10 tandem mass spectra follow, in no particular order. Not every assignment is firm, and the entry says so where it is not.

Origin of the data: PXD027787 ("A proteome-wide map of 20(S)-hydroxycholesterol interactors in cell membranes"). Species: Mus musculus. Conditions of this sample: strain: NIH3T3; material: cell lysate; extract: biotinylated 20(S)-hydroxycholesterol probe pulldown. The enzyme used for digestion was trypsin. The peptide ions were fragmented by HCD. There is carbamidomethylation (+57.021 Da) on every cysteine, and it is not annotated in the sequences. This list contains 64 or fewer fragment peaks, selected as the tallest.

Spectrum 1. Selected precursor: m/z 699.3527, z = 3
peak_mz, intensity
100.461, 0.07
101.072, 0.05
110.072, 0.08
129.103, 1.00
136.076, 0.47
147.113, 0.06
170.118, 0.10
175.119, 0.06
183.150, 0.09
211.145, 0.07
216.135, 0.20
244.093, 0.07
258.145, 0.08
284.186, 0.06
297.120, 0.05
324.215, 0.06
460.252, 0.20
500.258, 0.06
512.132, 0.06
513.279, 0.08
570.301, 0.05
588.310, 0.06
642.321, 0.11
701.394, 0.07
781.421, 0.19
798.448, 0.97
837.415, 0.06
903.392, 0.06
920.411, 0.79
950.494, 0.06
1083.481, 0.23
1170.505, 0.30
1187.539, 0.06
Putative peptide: [Carbamyl]-VRVDEYDYSKPIQGQQK
Match probability: 80%
Other candidates: none close
Fragment annotation: y1 = 147.11, y4 = 460.25, y5 = 588.31, y6 = 701.39, y7 = 798.45, b4 = 513.28, b5 = 642.32, b7 = 920.41, b8 = 1083.48, b9 = 1170.51, y1-H2O = 129.10, y2-NH3 = 258.15, y7-NH3 = 781.42, b7-NH3 = 903.39, int. PI-CO = 183.15, int. PI = 211.15, int. SK = 216.14, immonium Q = 101.07, immonium Y = 136.08

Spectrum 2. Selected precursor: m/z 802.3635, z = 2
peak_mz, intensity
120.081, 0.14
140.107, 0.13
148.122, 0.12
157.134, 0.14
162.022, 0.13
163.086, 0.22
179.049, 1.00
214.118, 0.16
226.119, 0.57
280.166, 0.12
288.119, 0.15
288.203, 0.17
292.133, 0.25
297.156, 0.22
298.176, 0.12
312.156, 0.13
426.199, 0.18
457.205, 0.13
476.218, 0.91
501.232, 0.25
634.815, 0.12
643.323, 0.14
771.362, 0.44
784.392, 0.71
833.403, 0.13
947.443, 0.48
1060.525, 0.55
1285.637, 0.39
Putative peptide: [Carbamyl]-AVTEGAQAVEEPSIC
Match probability: 35%
Other candidates: none close
Fragment annotation: y1 = 179.05, y2 = 292.13, y4 = 476.22, b2 = 214.12, b5 = 501.23, b8 = 771.36, b3-H2O = 297.16, b4-H2O = 426.20, int. PSI-H2O = 280.17, int. TEG = 288.12, int. PSI = 298.18

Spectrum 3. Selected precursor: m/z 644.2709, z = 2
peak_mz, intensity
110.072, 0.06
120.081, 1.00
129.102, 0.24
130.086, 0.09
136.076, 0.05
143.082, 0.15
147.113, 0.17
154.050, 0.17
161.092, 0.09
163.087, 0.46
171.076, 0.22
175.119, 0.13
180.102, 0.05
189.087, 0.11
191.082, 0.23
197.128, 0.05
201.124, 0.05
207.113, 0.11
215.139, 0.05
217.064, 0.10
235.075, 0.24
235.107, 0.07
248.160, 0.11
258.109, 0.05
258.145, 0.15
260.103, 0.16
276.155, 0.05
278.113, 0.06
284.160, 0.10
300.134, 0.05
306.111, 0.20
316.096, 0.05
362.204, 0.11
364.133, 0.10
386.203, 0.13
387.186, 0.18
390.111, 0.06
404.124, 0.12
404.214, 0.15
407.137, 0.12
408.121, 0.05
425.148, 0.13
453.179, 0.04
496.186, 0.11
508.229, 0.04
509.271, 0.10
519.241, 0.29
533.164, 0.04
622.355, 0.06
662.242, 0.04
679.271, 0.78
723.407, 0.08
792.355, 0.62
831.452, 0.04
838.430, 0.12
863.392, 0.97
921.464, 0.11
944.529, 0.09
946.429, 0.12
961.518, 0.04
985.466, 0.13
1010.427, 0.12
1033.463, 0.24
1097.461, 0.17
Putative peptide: [Carbamyl]-FSM[Oxidation]ALCDQEK
Match probability: 90%
Other candidates: none close
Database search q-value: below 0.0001
Protein: Cytosolic phospholipase A2 (Pla2g4a, P47713)
Location: 146-155
Fragment annotation: y1 = 147.11, y2 = 276.16, y3 = 404.21, y4 = 519.24, y5 = 679.27, y6 = 792.36, y7 = 863.39, y8 = 1010.43, y9 = 1097.46, b1 = 191.08, b2 = 278.11, b3 = 425.15, b4 = 496.19, y1-H2O = 129.10, y1-NH3 = 130.09, y2-H2O = 258.15, y3-H2O = 386.20, y3-NH3 = 387.19, y5-NH3 = 662.24, y8-CH4SO = 946.43, y9-CH4SO = 1033.46, b2-H2O = 260.10, b3-H2O = 407.14, a1 = 163.09, int. SM[Oxidation]-H2O = 217.06, int. SM[Oxidation] = 235.08, int. QE = 258.11, int. SM[Oxidation]A = 306.11, int. CDQ = 404.12, int. CDQE = 533.16, immonium F = 120.08

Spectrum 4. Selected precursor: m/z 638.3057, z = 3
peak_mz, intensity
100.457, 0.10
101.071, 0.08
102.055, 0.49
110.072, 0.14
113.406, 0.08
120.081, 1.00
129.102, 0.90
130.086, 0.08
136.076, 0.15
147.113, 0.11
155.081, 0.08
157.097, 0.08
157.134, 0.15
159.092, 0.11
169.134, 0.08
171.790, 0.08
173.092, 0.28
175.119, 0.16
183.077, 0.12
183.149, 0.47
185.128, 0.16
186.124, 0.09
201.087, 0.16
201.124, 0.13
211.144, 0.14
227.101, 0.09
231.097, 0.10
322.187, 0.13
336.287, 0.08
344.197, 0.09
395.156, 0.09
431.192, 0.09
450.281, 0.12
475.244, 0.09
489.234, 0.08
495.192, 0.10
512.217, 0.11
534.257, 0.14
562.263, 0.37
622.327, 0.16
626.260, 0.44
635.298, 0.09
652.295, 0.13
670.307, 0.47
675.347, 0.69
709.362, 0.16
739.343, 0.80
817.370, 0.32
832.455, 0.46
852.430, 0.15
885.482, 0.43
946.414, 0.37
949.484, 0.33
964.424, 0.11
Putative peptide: EATEKEFEPLLNW[Dioxidation]M[Oxidation]K
Match probability: 90%
Other candidates: none close
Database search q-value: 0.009
Protein: Endoplasmin (Hsp90b1, P08113)
Location: 609-623
Fragment annotation: y1 = 147.11, y3 = 512.22, y4 = 626.26, y5 = 739.34, y6 = 852.43, y7 = 949.48, y7(2+) = 475.24, b2 = 201.09, b8 = 964.42, y1-H2O = 129.10, y1-NH3 = 130.09, y3-NH3 = 495.19, y4-CH4SO = 562.26, y5-CH4SO = 675.35, y7-CH4SO = 885.48, b2-H2O = 183.08, b6-H2O = 670.31, b7-H2O = 817.37, b8-H2O = 946.41, a1 = 102.06, a2 = 173.09, int. PL-CO = 183.15, int. PL = 211.14, int. EP = 227.10, int. TE = 231.10, int. EKEF = 534.26, immonium F = 120.08, immonium W = 159.09

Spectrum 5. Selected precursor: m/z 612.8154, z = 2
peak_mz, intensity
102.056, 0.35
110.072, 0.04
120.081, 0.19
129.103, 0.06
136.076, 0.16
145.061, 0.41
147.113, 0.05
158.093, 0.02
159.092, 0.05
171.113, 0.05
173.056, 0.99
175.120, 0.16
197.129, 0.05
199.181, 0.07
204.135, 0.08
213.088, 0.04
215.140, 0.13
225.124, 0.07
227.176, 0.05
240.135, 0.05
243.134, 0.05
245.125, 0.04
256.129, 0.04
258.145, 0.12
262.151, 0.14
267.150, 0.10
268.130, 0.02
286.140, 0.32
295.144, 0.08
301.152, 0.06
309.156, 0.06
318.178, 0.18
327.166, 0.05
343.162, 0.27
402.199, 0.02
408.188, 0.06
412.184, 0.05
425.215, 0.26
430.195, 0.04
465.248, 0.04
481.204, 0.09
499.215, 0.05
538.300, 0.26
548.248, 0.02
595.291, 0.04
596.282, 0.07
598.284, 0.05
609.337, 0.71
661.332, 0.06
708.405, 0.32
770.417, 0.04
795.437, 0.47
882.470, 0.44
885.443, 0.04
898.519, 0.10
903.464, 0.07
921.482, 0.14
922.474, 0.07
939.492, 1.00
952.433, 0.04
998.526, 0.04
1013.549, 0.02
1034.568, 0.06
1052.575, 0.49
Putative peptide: [Carbamyl]-ELGSSVALYSR
Match probability: 90%
Other candidates: none close
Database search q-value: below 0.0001
Protein: Heat shock protein 75 kDa, mitochondrial (Trap1, Q9CQN1)
Location: 360-370
Fragment annotation: y1 = 175.12, y2 = 262.15, y3 = 425.22, y4 = 538.30, y5 = 609.34, y6 = 708.41, y7 = 795.44, y8 = 882.47, y9 = 939.49, y10 = 1052.58, b1 = 173.06, b2 = 286.14, b3 = 343.16, b4 = 430.20, y1-NH3 = 158.09, y2-NH3 = 245.13, y3-NH3 = 408.19, y9-H2O = 921.48, y10-H2O = 1034.57, b2-H2O = 268.13, b4-H2O = 412.18, b5-H2O = 499.22, b6-H2O = 598.28, a1 = 145.06, a2 = 258.15, a4 = 402.20, int. LG = 171.11, immonium E = 102.06, immonium Y = 136.08

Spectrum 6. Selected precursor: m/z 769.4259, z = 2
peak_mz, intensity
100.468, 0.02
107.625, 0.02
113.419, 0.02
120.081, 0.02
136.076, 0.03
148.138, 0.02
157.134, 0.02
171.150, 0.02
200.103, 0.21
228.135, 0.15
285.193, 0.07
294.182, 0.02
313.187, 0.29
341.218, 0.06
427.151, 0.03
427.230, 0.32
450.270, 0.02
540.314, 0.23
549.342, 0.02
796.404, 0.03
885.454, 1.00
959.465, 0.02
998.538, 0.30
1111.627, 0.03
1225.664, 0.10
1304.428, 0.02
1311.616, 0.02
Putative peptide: [Carbamyl]-GVINIIPGSGGVAGQR
Match probability: 40%
Other candidates: none close
Fragment annotation: y10 = 885.45, y11 = 998.54, y12 = 1111.63, y13 = 1225.66, b2 = 200.10, b3 = 313.19, b4 = 427.23, b5 = 540.31, a3 = 285.19, int. IN = 228.14, int. INI = 341.22

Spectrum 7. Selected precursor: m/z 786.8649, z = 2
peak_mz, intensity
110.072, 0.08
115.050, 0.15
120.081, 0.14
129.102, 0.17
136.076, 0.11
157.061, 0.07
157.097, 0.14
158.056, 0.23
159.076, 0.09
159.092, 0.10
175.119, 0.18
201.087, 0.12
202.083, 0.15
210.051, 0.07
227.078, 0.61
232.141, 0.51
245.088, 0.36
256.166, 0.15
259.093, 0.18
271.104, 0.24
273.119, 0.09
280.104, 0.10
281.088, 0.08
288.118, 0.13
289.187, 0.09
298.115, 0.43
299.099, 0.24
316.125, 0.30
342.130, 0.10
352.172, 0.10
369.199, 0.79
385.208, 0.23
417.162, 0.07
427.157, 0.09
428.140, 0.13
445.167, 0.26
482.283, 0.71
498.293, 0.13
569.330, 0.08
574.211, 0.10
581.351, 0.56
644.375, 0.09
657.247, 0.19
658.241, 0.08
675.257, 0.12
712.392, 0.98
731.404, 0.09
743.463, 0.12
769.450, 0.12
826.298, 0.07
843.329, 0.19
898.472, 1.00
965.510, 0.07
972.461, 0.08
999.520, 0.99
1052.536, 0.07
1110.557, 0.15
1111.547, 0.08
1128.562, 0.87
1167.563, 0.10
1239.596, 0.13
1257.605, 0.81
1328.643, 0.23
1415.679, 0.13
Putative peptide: [Carbamyl]-NSAEETWMVIHGR
Match probability: 90%
Other candidates: none close
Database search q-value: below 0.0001
Protein: Cytochrome b5 type B (Cyb5b, Q9CQX2)
Location: 32-44
Fragment annotation: y1 = 175.12, y2 = 232.14, y3 = 369.20, y4 = 482.28, y5 = 581.35, y6 = 712.39, y7 = 898.47, y8 = 999.52, y9 = 1128.56, y10 = 1257.61, y11 = 1328.64, y12 = 1415.68, b1 = 158.06, b2 = 245.09, b3 = 316.13, b4 = 445.17, b5 = 574.21, b6 = 675.26, y3-NH3 = 352.17, y9-H2O = 1110.56, y10-H2O = 1239.60, b2-H2O = 227.08, b3-H2O = 298.12, b3-NH3 = 299.10, b4-H2O = 427.16, b4-NH3 = 428.14, b6-H2O = 657.25, b7-H2O = 843.33, int. SA = 159.08, int. AE = 201.09, int. EE = 259.09, int. SAE = 288.12, int. SAEE = 417.16, immonium H = 110.07, immonium W = 159.09

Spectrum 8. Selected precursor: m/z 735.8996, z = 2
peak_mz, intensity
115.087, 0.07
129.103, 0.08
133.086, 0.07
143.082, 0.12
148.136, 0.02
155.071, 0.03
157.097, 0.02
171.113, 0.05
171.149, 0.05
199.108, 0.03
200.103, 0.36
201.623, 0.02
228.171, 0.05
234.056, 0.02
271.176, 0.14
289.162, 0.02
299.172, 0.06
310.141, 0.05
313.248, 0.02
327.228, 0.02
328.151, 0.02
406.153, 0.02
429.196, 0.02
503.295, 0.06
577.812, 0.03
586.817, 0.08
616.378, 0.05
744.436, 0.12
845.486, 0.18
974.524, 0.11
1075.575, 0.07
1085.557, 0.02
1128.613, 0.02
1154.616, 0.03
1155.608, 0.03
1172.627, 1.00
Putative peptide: [Carbamyl]-VGVPTETGALTLNR
Match probability: 85%
Other candidates: none close
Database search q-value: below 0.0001
Protein: 3-ketoacyl-CoA thiolase, mitochondrial (Acaa2, Q8BWT1)
Location: 77-90
Fragment annotation: y2 = 289.16, y4 = 503.30, y5 = 616.38, y7 = 744.44, y8 = 845.49, y9 = 974.52, y10 = 1075.58, y11 = 1172.63, y11(2+) = 586.82, b1 = 143.08, b2 = 200.10, b3 = 299.17, y11-H2O = 1154.62, y11-NH3 = 1155.61, y11-H2O(2+) = 577.81, a1 = 115.09, a3 = 271.18, int. GV-CO = 129.10, int. GV = 157.10, int. PT-CO = 171.11, int. PT = 199.11, int. PTE-H2O = 310.14, int. PTE = 328.15, int. PTET = 429.20

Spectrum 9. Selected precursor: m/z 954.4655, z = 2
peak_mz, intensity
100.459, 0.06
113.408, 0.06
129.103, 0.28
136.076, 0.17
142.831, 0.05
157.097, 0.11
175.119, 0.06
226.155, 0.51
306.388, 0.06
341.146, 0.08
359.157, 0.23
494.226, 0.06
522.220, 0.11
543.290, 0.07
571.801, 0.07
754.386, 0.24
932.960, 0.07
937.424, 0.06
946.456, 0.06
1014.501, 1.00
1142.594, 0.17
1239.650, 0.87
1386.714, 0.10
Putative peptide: [Carbamyl]-LSDYFPKPYPNPEAAR
Match probability: 85%
Other candidates: none close
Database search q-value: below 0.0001
Protein: Cytochrome c1, heme protein, mitochondrial (Cyc1, Q9D0M3)
Location: 171-186
Fragment annotation: y1 = 175.12, y5 = 543.29, y7 = 754.39, y9 = 1014.50, y10 = 1142.59, y10(2+) = 571.80, y11 = 1239.65, y12 = 1386.71, b1 = 157.10, b3 = 359.16, b4 = 522.22, b3-H2O = 341.15, a1 = 129.10, a4 = 494.23, int. PK = 226.16, immonium Y = 136.08

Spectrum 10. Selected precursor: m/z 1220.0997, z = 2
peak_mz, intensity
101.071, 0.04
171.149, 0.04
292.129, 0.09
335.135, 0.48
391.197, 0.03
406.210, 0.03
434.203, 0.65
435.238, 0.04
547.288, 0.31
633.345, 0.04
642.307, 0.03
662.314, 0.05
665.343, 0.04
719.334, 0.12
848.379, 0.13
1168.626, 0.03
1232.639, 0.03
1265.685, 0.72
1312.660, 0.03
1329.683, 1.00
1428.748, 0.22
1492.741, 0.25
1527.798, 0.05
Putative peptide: [Carbamyl]-YQVLDGEVYPPSVEQASVLM[Oxidation]R
Match probability: 90%
Other candidates: none close
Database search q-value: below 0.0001
Protein: Prostaglandin G/H synthase 1 (Ptgs1, P22437)
Location: 256-276
Fragment annotation: y3 = 435.24, y11 = 1232.64, y12 = 1329.68, y12(2+) = 665.34, y13 = 1492.74, b2 = 335.14, b3 = 434.20, b4 = 547.29, b5 = 662.31, b6 = 719.33, b7 = 848.38, y11-CH4SO = 1168.63, y12-CH4SO = 1265.69, y12-NH3 = 1312.66, y12-CH4SO(2+) = 633.35, y13-CH4SO = 1428.75, a3 = 406.21, immonium Q = 101.07